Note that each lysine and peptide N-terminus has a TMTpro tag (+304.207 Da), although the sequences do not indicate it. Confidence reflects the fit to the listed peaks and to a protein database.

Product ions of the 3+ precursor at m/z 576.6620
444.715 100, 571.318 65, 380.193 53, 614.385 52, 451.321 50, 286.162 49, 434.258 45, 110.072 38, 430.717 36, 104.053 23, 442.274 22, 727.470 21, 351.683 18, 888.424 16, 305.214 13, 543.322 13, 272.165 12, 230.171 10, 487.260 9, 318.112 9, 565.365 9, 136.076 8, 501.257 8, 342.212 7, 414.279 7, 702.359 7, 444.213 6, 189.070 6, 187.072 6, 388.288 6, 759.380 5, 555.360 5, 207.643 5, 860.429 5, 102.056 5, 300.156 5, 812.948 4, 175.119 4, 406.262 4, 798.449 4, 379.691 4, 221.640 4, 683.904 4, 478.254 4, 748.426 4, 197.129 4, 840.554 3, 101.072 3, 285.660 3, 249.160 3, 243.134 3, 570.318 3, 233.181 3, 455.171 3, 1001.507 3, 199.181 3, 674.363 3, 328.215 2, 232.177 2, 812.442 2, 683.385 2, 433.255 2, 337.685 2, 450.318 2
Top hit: EHMGEILYK 0.99
Calculated monoisotopic mass: 1726.9573 Da
Precursor mass error: +4.0 ppm
Explained intensity: 76%
Backbone bonds with an ion: 8 of 8
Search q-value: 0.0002
Neutral mass: 1726.964 Da
Order not shown by the fragments: none
Peak annotations:
444.715 100 (b5^2), 571.318 65 (b2), 380.193 53 (b4^2), 614.385 52 (y2), 451.321 50 (y1), 286.162 49 (b2^2), 434.258 45 (b1), 110.072 38 (imm(H)), 430.717 36 (none), 104.053 23 (imm(M)), 442.274 22 (none), 727.470 21 (y3), 351.683 18 (b3^2), 888.424 16 (b5), 305.214 13 (intact tag), 543.322 13 (a2), 272.165 12 (none), 230.171 10 (none), 487.260 9 (none), 318.112 9 (MGE internal), 565.365 9 (none), 136.076 8 (imm(Y)), 501.257 8 (b6^2), 342.212 7 (none), 414.279 7 (none), 702.359 7 (b3), 444.213 6 (none), 189.070 6 (MG internal), 187.072 6 (GE internal), 388.288 6 (none), 759.380 5 (b4), 555.360 5 (none), 207.643 5 (none), 860.429 5 (a5), 102.056 5 (imm(E)), 300.156 5 (GEI internal), 812.948 4 (none), 175.119 4 (none), 406.262 4 (a1), 798.449 4 (none), 379.691 4 (none), 221.640 4 (none), 683.904 4 (none), 478.254 4 (none), 748.426 4 (none), 197.129 4 (none), 840.554 3 (y4), 101.072 3 (none), 285.660 3 (none), 249.160 3 (none), 243.134 3 (EI internal), 570.318 3 (none), 233.181 3 (none), 455.171 3 (HMGE internal), 1001.507 3 (b6), 199.181 3 (none), 674.363 3 (a3), 328.215 2 (none), 232.177 2 (none), 812.442 2 (none), 683.385 2 (none), 433.255 2 (none), 337.685 2 (none), 450.318 2 (none)

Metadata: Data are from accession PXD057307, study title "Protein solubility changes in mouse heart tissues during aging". Organism(s): Mus musculus. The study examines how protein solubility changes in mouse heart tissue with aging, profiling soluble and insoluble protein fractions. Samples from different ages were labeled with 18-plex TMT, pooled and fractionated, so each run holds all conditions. Sample conditions: material: heart tissue; fraction: 40. The peptides come from proteins digested with trypsin. Acquisition details: instrument Q Exactive HF, fragmentation HCD.